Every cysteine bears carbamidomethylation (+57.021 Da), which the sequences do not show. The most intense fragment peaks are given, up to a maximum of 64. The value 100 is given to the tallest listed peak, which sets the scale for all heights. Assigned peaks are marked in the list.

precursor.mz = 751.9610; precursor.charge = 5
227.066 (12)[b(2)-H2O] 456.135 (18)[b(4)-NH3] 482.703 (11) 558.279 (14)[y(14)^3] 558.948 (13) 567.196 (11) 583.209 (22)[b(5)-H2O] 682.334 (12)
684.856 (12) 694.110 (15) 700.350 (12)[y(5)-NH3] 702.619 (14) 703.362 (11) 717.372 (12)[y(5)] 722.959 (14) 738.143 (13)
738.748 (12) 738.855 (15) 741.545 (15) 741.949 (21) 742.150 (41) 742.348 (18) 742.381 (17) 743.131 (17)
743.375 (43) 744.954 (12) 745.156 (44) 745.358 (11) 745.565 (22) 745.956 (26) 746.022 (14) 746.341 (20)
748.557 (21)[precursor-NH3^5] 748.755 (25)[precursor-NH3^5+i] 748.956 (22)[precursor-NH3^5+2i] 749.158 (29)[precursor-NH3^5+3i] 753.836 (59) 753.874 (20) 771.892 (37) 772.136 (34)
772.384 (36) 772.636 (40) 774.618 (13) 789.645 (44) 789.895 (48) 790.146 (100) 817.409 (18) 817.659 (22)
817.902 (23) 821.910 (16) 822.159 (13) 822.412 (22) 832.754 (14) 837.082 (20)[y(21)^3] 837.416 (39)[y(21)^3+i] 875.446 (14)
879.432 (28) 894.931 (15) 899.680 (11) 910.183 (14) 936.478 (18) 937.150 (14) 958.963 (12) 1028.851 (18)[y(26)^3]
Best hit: EDNNQADYAIIHNTLQKDPTNSEKEAVEHIYR [weak]
Measured neutral mass: 3754.769 Da

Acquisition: The specimen is from Flavobacterium sp. F52. Whole-cell proteomics of Flavobacterium strains grown on xyloglucan versus glucose as sole carbon source to identify the machinery for xyloglucan utilisation. Triplicate cultures were compared by label-free quantification, revealing an induced polysaccharide utilisation locus (XyGUL). Experimental condition: material: whole cells; medium: minimal A medium with glucose. Digestion: trypsin. Which instrument? Orbitrap Fusion.